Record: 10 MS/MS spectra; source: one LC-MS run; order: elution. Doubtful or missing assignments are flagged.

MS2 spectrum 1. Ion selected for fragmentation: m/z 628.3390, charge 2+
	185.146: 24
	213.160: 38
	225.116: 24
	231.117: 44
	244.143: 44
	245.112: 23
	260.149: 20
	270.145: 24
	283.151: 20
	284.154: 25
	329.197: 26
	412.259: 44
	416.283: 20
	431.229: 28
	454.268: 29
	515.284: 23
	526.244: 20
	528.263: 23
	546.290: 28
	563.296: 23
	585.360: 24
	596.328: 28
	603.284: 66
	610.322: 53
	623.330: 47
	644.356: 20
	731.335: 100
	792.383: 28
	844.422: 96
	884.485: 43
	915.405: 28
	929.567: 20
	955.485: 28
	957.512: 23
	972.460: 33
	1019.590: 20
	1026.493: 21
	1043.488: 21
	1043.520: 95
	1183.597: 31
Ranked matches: {"LVAQLQGDQQR": 0.99}
Precursor error: -3.7 ppm; Cleavages seen: 5 of 10; Observed mass: 1254.663 Da
Marked peaks:
* 213.16 = b2+
* 412.26 = b4+
* 431.23 = y3+
* 563.30 = y10-NH3++
* 603.28 = y5+
* 731.34 = y6+
* 844.42 = y7+
* 1026.49 = y9-NH3+
* 1043.52 = y9+

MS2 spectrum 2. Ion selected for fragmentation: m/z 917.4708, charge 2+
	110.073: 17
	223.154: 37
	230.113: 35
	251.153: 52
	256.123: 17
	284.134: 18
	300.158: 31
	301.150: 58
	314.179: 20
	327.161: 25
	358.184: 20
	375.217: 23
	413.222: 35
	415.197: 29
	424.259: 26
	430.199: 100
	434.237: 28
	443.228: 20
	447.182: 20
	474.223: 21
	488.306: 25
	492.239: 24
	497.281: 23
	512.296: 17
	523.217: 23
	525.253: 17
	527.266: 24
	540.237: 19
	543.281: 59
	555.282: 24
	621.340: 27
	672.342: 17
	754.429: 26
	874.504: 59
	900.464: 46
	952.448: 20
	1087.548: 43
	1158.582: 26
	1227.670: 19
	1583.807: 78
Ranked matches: {"HLPSAAVAPEAEQVTEGK": 0.55}
Observed mass: 1832.927 Da
Marked peaks:
* 110.07 = Imm-H
* 223.15 = a2+
* 230.11 = SAA internal
* 251.15 = b2+
* 1087.55 = y10+
* 1158.58 = y11+
* 1583.81 = y16+

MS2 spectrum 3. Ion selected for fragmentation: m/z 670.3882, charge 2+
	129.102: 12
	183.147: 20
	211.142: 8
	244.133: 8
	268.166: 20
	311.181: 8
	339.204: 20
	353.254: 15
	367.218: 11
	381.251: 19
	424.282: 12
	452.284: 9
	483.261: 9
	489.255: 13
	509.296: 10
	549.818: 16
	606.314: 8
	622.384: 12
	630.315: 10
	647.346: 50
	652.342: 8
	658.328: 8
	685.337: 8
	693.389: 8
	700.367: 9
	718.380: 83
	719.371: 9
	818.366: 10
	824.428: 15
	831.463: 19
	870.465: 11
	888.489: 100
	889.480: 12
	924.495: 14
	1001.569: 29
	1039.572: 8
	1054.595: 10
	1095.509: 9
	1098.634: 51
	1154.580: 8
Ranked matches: {"AGLPIGIAGTTVNR": 0.90}
Precursor error: -0.1 ppm; Cleavages seen: 6 of 13; Observed mass: 1338.762 Da
Marked peaks:
* 183.15 = LP-CO internal
* 211.14 = LP internal
* 268.17 = GLP internal
* 339.20 = b4+
* 381.25 = GLPI internal
* 452.28 = b5+
* 549.82 = y11++
* 622.38 = b7+
* 630.32 = y6-NH3+
* 647.35 = y6+
* 700.37 = y7-H2O+
* 718.38 = y7+
* 831.46 = y8+
* 870.47 = y9-H2O+
* 888.49 = y9+
* 1001.57 = y10+
* 1098.63 = y11+

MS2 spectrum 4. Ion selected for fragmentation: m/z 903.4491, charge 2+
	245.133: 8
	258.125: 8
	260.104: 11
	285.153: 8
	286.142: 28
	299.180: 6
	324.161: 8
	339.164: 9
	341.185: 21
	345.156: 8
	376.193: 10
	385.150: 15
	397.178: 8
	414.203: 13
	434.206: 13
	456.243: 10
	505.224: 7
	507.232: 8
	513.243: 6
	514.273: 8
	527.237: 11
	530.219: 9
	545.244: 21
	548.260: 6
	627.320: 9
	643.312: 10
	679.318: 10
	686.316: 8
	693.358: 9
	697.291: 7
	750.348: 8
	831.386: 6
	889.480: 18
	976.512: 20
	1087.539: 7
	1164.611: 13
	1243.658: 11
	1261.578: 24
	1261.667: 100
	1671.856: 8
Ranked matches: {"IGDMQPSTSPVFAVGGSR": 0.90}
Precursor error: +3.2 ppm; Cleavages seen: 7 of 17; Observed mass: 1804.884 Da
Marked peaks:
* 286.14 = b3+
* 376.19 = y4+
* 414.20 = QPST internal
* 527.24 = b5-H2O+
* 545.24 = b5+
* 693.36 = y7+
* 889.48 = y9+
* 976.51 = y10+
* 1164.61 = y12+
* 1243.66 = y13-H2O+
* 1261.67 = y13+

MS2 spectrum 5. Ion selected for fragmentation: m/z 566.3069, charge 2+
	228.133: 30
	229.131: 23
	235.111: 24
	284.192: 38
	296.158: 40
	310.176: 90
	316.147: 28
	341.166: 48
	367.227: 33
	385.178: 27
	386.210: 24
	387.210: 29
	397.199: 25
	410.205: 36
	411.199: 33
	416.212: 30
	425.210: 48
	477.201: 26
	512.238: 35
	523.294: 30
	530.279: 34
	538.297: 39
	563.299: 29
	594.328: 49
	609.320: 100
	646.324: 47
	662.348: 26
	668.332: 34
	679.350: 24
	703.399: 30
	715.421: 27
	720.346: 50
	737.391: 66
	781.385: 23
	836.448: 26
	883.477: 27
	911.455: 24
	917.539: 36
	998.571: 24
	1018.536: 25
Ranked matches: {"[Gln->pyro-Glu]-QALVQAIDYK": 0.99}
Precursor error: +1.8 ppm; Cleavages seen: 6 of 9; Observed mass: 1130.599 Da
Marked peaks:
* 296.16 = b3+
* 310.18 = y2+
* 425.21 = y3+
* 523.29 = b5+
* 538.30 = y4+
* 594.33 = b6+
* 609.32 = y5+
* 720.35 = y6-NH3+
* 737.39 = y6+
* 836.45 = y7+

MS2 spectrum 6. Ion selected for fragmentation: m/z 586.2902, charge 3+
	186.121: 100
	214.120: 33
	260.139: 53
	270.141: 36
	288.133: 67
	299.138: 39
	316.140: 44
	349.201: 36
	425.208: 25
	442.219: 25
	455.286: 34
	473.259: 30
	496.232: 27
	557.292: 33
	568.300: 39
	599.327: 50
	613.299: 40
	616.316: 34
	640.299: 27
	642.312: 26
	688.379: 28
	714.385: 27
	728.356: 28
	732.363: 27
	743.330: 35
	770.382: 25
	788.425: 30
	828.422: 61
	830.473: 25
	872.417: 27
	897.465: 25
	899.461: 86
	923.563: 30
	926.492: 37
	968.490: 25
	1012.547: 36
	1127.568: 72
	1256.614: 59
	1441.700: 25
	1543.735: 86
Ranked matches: {"NVTWEDIANDHLTTK": 0.99}
Precursor error: +3.4 ppm; Cleavages seen: 8 of 14; Observed mass: 1755.849 Da
Marked peaks:
* 186.12 = a2+
* 214.12 = b2+
* 349.20 = y3+
* 714.39 = y6+
* 828.42 = y7+
* 899.46 = y8+
* 1012.55 = y9+
* 1127.57 = y10+
* 1256.61 = y11+
* 1543.74 = y13+

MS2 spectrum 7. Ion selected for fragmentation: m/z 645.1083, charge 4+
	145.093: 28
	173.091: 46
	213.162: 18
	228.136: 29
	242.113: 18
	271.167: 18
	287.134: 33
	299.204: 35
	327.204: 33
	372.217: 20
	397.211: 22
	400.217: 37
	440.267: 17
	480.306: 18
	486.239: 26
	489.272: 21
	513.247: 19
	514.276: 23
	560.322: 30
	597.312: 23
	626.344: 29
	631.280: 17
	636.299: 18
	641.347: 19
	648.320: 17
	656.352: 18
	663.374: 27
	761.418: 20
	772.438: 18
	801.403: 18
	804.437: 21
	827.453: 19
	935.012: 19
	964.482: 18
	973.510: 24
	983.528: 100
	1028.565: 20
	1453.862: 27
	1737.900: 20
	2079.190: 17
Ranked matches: {"TAGGIVLPGSAAEKPNRGEIVAVGTGR": 0.90}
Precursor error: +0.3 ppm; Cleavages seen: 10 of 26; Observed mass: 2576.404 Da
Marked peaks:
* 173.09 = b2+
* 228.14 = GGI internal
* 242.11 = PGS internal
* 287.13 = b4+
* 327.20 = GGIV internal
* 372.22 = y11+++
* 400.22 = b5+
* 489.27 = y5+
* 560.32 = y6+
* 663.37 = y13++
* 827.45 = y16++
* 935.01 = y19++
* 983.53 = y20++

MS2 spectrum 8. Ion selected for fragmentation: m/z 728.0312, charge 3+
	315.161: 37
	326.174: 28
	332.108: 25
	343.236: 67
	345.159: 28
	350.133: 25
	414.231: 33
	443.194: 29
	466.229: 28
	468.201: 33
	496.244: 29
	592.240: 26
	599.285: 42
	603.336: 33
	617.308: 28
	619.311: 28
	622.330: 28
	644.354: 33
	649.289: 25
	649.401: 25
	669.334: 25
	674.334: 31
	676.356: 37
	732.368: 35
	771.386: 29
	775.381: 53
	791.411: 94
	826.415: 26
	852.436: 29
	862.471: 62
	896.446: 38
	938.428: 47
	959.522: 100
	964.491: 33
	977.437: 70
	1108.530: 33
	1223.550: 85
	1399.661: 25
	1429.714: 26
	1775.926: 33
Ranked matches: {"VFADRADYLGDPAFSDVPVK": 0.90}
Precursor error: -1.1 ppm; Cleavages seen: 7 of 19; Observed mass: 2181.072 Da
Marked peaks:
* 343.24 = y3+
* 350.13 = ADY internal
* 644.35 = y6+
* 775.38 = b7+
* 862.47 = y8+
* 938.43 = b8+
* 959.52 = y9+
* 1108.53 = b10+
* 1223.55 = b11+

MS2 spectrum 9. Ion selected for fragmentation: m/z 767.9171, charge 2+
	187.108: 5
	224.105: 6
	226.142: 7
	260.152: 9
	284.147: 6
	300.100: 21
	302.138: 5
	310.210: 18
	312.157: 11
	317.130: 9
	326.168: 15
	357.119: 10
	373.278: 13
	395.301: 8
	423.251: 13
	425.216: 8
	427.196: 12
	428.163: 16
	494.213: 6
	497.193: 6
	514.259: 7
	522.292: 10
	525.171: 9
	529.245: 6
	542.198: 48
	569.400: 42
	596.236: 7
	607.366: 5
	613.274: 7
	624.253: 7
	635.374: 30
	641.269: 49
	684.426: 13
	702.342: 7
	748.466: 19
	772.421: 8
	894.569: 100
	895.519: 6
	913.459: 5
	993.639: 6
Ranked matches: {"[Gln->pyro-Glu]-QGMQNVPIDPVLIK": 0.95}
Precursor error: -1.9 ppm; Cleavages seen: 7 of 13; Observed mass: 1533.820 Da
Marked peaks:
* 300.10 = b3+
* 310.21 = VPI internal
* 312.16 = DPV internal
* 326.17 = PID internal
* 373.28 = y3+
* 428.16 = b4+
* 522.29 = PIDPV internal
* 525.17 = b5-NH3+
* 542.20 = b5+
* 569.40 = y5+
* 613.27 = a6+
* 624.25 = b6-NH3+
* 635.37 = PIDPVL internal
* 641.27 = b6+
* 684.43 = y6+
* 894.57 = y8+
* 993.64 = y9+

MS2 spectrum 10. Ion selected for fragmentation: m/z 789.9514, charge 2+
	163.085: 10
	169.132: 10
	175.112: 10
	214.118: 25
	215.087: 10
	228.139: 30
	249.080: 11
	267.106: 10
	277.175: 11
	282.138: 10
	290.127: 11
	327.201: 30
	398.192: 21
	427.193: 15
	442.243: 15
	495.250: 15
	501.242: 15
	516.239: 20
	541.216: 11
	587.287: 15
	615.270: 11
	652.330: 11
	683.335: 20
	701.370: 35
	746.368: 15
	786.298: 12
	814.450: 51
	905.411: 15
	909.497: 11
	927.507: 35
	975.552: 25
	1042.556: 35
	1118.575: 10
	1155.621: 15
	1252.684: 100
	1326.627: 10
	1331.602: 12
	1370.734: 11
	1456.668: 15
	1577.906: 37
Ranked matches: {"VNLPIDILNQNLGR": 0.45, "VNLPIDLLNQNLGR": 0.45}
Leucine and isoleucine cannot be told apart here.
Observed mass: 1577.888 Da
Marked peaks (first sequence):
* 214.12 = b2+
* 327.20 = b3+
* 442.24 = y4-NH3+
* 701.37 = y6+
* 814.45 = y7+
* 975.55 = b9-NH3+
* 1042.56 = y9+
* 1252.68 = y11+

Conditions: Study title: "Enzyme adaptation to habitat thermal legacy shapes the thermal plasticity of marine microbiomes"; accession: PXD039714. Native proteomes of marine sediment microbial communities from sites along a latitudinal temperature gradient were analysed by shotgun proteomics. The study asks whether enzyme thermal adaptation to habitat temperature (mean annual temperature and variability) explains microbiome thermal plasticity. Sediment microbial proteins extracted, stacking SDS-PAGE gel, in-gel trypsin digestion, C18 StageTip desalting, nanoLC C18 (75 µm x 15 cm) on TripleTOF 5600, searched against site metagenomes. Sample conditions: organism: marine sediment microbial community; material: marine sediment proteome. Digestion protease: trypsin. Mass spectrometer: TripleTOF 5600.